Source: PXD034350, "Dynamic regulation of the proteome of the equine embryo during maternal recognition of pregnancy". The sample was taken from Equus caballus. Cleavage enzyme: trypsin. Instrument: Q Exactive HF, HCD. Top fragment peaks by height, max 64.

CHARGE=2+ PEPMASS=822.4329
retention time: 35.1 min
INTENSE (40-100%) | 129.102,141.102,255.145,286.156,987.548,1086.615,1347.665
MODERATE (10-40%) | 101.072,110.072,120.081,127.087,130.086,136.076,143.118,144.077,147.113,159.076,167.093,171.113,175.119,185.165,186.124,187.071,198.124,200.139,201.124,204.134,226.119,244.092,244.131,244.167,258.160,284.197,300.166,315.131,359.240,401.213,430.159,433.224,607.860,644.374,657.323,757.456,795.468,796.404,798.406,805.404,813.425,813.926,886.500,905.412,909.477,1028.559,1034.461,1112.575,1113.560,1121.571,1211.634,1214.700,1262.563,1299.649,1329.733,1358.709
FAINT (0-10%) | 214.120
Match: DAQDKVTELE[Carbamidomethyl]VALR, probability 75%
Precursor neutral mass: 1642.851 Da
Peak labels:
- 101.072: Q immonium
- 159.076: a2
- 175.119: y1
- 187.071: b2
- 284.197: internal VAL
- 315.131: b3
- 359.240: y3
- 430.159: b4
- 607.860: y10^2
- 644.374: y5
- 657.323: b6
- 757.456: y6
- 813.425: parent-18^2
- 813.926: parent-17^2
- 886.500: y7
- 987.548: y8
- 1086.615: y9
- 1214.700: y10
- 1329.733: y11